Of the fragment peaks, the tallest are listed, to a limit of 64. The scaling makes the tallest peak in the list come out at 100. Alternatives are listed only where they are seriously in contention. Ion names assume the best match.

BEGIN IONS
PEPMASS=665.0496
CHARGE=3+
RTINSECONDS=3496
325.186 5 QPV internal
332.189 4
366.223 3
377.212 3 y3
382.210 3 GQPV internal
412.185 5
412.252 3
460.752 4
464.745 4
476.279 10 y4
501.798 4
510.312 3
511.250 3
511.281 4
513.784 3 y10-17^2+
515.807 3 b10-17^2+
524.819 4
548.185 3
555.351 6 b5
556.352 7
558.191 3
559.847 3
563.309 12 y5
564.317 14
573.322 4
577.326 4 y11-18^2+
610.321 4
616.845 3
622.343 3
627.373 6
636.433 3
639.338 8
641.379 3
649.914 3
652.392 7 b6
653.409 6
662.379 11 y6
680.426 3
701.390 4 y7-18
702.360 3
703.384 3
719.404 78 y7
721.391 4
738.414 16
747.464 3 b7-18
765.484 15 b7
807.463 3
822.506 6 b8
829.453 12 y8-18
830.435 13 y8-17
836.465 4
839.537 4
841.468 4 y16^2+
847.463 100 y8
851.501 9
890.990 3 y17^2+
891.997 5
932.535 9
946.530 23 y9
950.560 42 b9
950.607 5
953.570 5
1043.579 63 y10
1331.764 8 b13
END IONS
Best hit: VLVKDPLGQPVQGVSVTTR
Confidence: 99%
Matched intensity: 71%
Bond coverage: 14 of 18
Neutral mass: 1992.127 Da
Order not fixed by the main ion series: V1-L2, K4-D5, T17-R19

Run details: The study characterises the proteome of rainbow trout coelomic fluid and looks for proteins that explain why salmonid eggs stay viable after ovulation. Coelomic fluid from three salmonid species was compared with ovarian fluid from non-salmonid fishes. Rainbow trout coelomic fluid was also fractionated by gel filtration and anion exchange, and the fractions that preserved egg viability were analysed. Proteolytic enzyme: trypsin. The data come from timsTOF Pro.